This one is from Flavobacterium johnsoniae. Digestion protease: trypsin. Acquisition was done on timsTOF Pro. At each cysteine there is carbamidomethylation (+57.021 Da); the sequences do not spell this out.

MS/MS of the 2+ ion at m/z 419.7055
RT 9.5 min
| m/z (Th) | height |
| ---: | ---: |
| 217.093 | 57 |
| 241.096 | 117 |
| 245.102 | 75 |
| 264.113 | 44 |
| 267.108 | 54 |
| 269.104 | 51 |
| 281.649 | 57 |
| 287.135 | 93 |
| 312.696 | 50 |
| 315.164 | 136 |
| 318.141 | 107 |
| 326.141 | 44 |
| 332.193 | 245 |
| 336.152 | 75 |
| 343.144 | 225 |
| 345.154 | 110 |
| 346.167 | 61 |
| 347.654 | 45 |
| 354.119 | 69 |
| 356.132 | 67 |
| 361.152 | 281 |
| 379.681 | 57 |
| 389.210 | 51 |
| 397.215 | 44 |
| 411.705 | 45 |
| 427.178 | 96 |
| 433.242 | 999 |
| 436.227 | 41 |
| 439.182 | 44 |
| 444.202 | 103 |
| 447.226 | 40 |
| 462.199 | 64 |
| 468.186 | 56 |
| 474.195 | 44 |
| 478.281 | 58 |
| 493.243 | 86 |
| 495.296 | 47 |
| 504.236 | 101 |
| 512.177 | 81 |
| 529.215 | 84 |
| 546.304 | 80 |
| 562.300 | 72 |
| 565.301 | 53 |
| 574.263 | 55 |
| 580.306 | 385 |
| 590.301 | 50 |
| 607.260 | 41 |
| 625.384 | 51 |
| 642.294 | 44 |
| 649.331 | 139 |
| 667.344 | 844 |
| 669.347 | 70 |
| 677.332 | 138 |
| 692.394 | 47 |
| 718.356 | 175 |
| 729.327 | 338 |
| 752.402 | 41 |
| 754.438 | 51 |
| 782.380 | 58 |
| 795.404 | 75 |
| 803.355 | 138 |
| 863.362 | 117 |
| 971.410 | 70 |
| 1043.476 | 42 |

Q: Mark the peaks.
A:
  332.193 y3
  433.242 y4
  580.306 y5
  667.344 y6
  315.164 y3-NH3
  562.300 y5-H2O
  281.649 y5-H2O(2+)
  649.331 y6-H2O
  241.096 b3-H2O
  287.135 internal-TNA

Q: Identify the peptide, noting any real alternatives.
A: GNSFTNAK
Reliability: almost certain, 99%